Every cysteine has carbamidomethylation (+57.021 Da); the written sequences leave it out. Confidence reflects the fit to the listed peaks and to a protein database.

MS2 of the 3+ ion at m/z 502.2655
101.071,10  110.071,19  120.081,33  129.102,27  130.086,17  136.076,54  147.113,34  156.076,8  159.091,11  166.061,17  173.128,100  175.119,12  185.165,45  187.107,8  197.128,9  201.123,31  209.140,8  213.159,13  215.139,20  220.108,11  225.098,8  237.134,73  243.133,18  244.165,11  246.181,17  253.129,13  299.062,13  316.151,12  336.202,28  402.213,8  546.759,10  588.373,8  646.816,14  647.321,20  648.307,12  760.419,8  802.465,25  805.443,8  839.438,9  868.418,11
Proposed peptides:
1) VLTVSHGYSWEVK (0.90)
Mods: none | Chemical formula: C70H105N17O20 | Bonds covered: 5 of 12 | Neutral mass: 1503.775 Da | Residues the ladder does not order: V1-L2, T3-V4, S5-H6, G7-E11
Fragment matches: 147.113: y1 +K | 246.181: y2 +V | 868.418: y7 | 546.759: y9++ +SH | 646.816: y11++ +TV | 213.159: b2 +VL | 129.102: y1-H2O | 130.086: y1-NH3 | 839.438: b8-H2O | 185.165: a2 | 110.071: Imm-H | 136.076: Imm-Y | 159.091: Imm-W | 647.321: y11++ isotope

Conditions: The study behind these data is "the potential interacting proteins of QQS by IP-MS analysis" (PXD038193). Organism of origin: Arabidopsis thaliana. Cleaved with trypsin. How were the spectra acquired? On LTQ, using HCD.